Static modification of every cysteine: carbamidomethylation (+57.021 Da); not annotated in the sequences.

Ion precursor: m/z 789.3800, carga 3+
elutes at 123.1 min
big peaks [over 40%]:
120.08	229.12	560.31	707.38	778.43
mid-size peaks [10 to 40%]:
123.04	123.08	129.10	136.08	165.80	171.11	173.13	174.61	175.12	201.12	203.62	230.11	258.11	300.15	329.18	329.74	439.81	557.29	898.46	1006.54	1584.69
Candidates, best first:
1. LDAITDEENDMLDLAFGLTNR (confidence 90%)
Precursor mass error: +3.1 ppm | Share of listed intensity explained: 54% | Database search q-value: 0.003 | Organism: Rattus norvegicus | Precursor neutral mass: 2365.118 Da | Order not shown by the fragments: L1-D2, I4-L12, D13-A15, G17-N20
Assignments:
m/z 175.12: y1
m/z 560.31: y5
m/z 707.38: y6
m/z 1006.54: y9
m/z 229.12: b2
m/z 300.15: b3
m/z 201.12: a2
m/z 329.18: internal LTN
m/z 120.08: immonium F

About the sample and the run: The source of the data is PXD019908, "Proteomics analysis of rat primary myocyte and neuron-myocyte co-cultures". The sample derives from Rattus norvegicus. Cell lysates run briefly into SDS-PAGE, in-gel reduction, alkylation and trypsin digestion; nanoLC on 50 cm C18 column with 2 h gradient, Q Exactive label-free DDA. The sample: material: neonatal cardiomyocyte and sympathetic neuron co-culture cells; treatment: co-culture with sympathetic stellate neurons. Digestion of the proteins employed trypsin. The instrument in this experiment was Q Exactive.